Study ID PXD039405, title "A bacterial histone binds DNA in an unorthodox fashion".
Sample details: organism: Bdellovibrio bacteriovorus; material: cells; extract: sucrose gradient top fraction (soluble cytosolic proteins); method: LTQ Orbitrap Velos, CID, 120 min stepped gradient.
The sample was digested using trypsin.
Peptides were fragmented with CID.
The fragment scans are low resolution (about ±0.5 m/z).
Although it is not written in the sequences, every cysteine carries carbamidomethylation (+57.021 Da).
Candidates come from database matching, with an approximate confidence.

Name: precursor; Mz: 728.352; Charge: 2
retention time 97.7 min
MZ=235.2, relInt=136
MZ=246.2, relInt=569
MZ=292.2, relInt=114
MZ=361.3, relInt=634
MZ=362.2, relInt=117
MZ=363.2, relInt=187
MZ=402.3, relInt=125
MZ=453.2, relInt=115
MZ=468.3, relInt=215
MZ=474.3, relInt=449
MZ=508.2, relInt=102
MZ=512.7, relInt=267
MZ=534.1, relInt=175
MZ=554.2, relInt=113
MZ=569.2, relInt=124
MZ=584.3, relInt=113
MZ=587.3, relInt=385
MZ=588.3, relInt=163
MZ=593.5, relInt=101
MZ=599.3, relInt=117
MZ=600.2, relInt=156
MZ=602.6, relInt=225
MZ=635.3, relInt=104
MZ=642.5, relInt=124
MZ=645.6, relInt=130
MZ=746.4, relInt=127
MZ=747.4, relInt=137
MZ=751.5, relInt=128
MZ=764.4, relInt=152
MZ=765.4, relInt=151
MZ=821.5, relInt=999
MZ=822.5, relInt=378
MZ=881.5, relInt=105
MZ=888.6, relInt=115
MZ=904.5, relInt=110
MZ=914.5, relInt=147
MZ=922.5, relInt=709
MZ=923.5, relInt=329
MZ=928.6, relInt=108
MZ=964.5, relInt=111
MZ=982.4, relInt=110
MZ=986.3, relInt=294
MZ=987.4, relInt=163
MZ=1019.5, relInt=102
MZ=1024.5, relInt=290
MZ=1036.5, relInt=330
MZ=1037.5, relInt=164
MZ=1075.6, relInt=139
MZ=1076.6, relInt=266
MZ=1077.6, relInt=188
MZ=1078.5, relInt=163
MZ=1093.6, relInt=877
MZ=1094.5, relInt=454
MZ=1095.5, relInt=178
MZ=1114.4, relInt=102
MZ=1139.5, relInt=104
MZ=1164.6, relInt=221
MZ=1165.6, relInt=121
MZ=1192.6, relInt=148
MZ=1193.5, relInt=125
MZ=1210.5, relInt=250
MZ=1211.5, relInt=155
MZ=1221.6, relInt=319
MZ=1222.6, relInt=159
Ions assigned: 246.2 -> y2 +AR | 361.3 -> y3 +D | 474.3 -> y4 +I | 587.3 -> y5 +L | 821.5 -> y7 +FS | 922.5 -> y8 +T | 1036.5 -> y9 +N | 1093.6 -> y10 +G | 1164.6 -> y11 +A | 1221.6 -> y12 +G | 235.2 -> b2 +M[Oxidation]S | 292.2 -> b3 +G | 363.2 -> b4 +A | 534.1 -> b6 +GN | 635.3 -> b7 +T | 982.4 -> b10 +FSL | 1210.5 -> b12 +ID | 904.5 -> y8-H2O | 1019.5 -> y9-NH3 | 1075.6 -> y10-H2O | 1076.6 -> y10-NH3 | 764.4 -> b8-H2O | 964.5 -> b10-H2O | 1192.6 -> b12-H2O | 362.2 -> y3 iso1 | 588.3 -> y5 iso1 | 822.5 -> y7 iso1 | 923.5 -> y8 iso1 | 1037.5 -> y9 iso1 | 1077.6 -> y10-NH3 iso1 | 1094.5 -> y10 iso1 | 1165.6 -> y11 iso1 | 1211.5 -> b12 iso1 | 1222.6 -> y12 iso1
Call: M[Oxidation]SGAGNTFSLIDAR
Chance of being right: 99%
Modified residues: oxidation on M1
Formula: C60H98N18O22S
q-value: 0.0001
Precursor neutral mass: 1454.689 Da
Order taken from the database: M1-S2, F8-S9, A13-R14